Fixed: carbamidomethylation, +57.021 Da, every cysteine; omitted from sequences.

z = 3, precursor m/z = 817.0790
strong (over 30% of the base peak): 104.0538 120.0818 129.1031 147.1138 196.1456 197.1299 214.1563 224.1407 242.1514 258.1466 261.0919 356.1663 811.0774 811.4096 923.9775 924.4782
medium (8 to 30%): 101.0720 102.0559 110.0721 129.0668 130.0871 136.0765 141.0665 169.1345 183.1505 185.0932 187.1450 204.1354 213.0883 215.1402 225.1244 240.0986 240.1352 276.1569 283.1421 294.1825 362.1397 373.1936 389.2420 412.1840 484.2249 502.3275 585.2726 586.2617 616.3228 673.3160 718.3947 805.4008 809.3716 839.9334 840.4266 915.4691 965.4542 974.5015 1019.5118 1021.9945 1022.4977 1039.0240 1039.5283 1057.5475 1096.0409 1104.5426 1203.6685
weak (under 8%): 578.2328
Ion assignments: 147.11 (y1+); 276.16 (y2+); 389.24 (y3+); 502.33 (y4+); 718.39 (y12++); 839.93 (y14++); 923.98 (y16++); 974.50 (y17++); 1039.02 (y18++); 1104.54 (y19++); 242.15 (b2+); 373.19 (b3+); 129.10 (y1-H2O+); 130.09 (y1-NH3+); 258.15 (y2-H2O+); 915.47 (y16-NH3++); 1096.04 (y19-NH3++); 224.14 (b2-H2O+); 225.12 (b2-NH3+); 356.17 (b3-NH3+); 484.22 (b4-H2O+); 585.27 (b5-H2O+); 586.26 (b5-NH3+); 965.45 (b17-H2O++); 1021.99 (b18-H2O++); 101.07 (a1+); 214.16 (a2+); 811.08 (parent-H2O+++); 811.41 (parent-NH3+++); 261.09 (int ME); 283.14 (int PAN); 362.14 (int MET); 412.18 (int PANE); 102.06 (immonium E); 104.05 (immonium M); 120.08 (immonium F); 924.48 (y16++ isotope); 1022.50 (b18-H2O++ isotope); 1039.53 (y18++ isotope)
Proposed sequence: QLMETPANEMTPTRFAEIIEK
Match probability: 99%
PTMs: none
Chemical formula: C106H173N27O35S2
Bonds covered: 10 of 20
Source protein: Cytosol aminopeptidase (LAP3, P28838)
Protein positions: 201-221
Taxon: Homo sapiens
Neutral mass: 2448.215 Da
Order not fixed by the main ion series: Q1-L2, P6-A7, N8-E9, M10-E17

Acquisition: Species: Homo sapiens. Experimental condition: method: Q Exactive, LC-MS/MS. Proteins were digested with trypsin. The fragments were produced by HCD.